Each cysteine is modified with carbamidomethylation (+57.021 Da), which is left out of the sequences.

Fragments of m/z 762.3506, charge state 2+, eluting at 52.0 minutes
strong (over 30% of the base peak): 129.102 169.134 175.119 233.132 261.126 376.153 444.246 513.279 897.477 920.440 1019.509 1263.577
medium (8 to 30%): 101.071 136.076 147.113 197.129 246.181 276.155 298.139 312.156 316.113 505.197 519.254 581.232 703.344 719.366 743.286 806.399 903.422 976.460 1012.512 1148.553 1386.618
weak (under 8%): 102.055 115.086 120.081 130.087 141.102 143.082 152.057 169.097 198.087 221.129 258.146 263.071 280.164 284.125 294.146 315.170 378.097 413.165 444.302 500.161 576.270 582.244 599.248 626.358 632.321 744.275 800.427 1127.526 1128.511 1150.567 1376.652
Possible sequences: {"M[Oxidation]LDEVNSSLNTER": 0.99}
Molecular formula: C60H102N18O26S
Precursor error: -4.4 ppm
Intensity explained: 47%
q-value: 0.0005
Protein: Uncharacterized protein (D9Q98_007306, A0A9D4TKZ3)
Protein positions: 320-332
Taxon: Chlorella vulgaris
Neutral mass: 1522.687 Da
Order not shown by the fragments: S8-L9, N10-E12
Peak assignments:
102.055 → E immonium
175.119 → y1
197.129 → b2-CH4SO
233.132 → a2
261.126 → b2
312.156 → b3-CH4SO
376.153 → b3
505.197 → b4
519.254 → y4
719.366 → y6
806.399 → y7
903.422 → y8-NH3
920.440 → y8
1019.509 → y9
1148.553 → y10
1263.577 → y11
1376.652 → y12

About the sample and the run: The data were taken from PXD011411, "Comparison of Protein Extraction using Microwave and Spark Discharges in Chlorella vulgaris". The sample was taken from Chlorella vulgaris. Sample details: material: whole cells; treatment: spark discharge; extract: pellet; time: directly processed. The protein sample was treated with trypsin for digestion. MS/MS on Q Exactive, fragmentation by HCD.